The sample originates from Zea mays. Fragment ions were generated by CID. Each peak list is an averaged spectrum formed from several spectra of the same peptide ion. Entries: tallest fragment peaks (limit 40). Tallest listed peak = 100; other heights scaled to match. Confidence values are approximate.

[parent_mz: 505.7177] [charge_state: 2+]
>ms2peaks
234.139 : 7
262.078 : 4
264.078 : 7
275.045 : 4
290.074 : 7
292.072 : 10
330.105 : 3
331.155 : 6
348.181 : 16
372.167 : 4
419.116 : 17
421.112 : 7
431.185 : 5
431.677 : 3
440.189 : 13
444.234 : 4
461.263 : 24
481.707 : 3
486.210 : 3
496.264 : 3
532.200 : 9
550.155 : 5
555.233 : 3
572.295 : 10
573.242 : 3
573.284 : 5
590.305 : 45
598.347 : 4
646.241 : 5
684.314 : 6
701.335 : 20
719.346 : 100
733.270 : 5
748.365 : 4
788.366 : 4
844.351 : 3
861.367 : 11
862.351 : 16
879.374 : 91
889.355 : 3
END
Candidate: MC[+57.0215]EELNSK
Conf.: confident
Mods: carbamidomethylation on C2 | Intensity explained: 90% | Bonds covered: 6 of 7 | Order not shown by the fragments: S7-K8
Peaks accounted for: 719.346 = y6, 879.374 = y7, 590.305 = y5, 461.263 = y4, 701.335 = y6-H2O, 419.116 = internal C[+57.0215]EE, 348.181 = y3, 862.351 = y7-NH3, 440.189 = y7++, 861.367 = y7-H2O, 292.072 = b2, 572.295 = y5-H2O, 532.200 = internal C[+57.0215]EEL, 264.078 = a2, 421.112 = b3, 234.139 = y2, 290.074 = internal C[+57.0215]E, 331.155 = y3-NH3, 573.284 = y5-NH3, 550.155 = b4, 431.185 = y7-H2O++, 262.078 = internal C[+57.0215]E-CO, 372.167 = internal EEL, 444.234 = y4-NH3, 486.210 = internal EELN, 431.677 = y7-NH3++